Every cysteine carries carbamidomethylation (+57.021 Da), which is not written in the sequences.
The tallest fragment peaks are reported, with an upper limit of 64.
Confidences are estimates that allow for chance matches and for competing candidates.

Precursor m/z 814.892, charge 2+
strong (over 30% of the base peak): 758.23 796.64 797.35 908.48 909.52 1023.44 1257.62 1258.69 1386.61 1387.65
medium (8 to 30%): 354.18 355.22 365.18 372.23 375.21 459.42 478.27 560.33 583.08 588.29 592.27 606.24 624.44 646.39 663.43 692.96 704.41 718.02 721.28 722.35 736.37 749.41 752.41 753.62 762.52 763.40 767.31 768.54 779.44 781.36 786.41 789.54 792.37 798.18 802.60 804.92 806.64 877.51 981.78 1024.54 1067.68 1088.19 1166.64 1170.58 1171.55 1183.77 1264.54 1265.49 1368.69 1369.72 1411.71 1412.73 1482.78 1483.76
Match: NKESFDVGCNLFAK
Confidence: 99%
Close rivals: none in contention
Modifications: only the fixed ones
Elemental formula: C71H109N19O23S
Matched intensity: 61%
Backbone bonds with an ion: 12 of 13
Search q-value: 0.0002
Species: Canis lupus
Precursor neutral mass: 1627.769 Da
Order taken from the database: V7-G8
Peak identities:
365.18: y3
478.27: y4
592.27: y5
752.41: y6
908.48: y8
1023.44: y9
1170.58: y10
1257.62: y11
1386.61: y12
758.23: y13 2+
372.23: b3
606.24: b5
721.28: b6
877.51: b8
1264.54: b11
1411.71: b12
1482.78: b13
354.18: b3-H2O
355.22: b3-NH3
588.29: b5-H2O
792.37: y7-NH3 or a7
722.35: b6 isotope
909.52: y8 isotope
1024.54: y9 isotope
1171.55: y10 isotope
1258.69: y11 isotope
1265.49: b11 isotope
1387.65: y12 isotope
1483.76: b13 isotope

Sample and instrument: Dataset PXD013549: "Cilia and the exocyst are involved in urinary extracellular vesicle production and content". organism=Canis lupus familiaris. Experimental condition: strain: MDCK; material: extracellular vesicles from conditioned medium; medium: MEM with 5% exosome-depleted FBS; extract: ultracentrifugation pellet, tryptic digest. Cleaved with trypsin. Tandem mass spectra were obtained on LTQ Orbitrap Elite. Fragment m/z values are accurate only to about 0.5.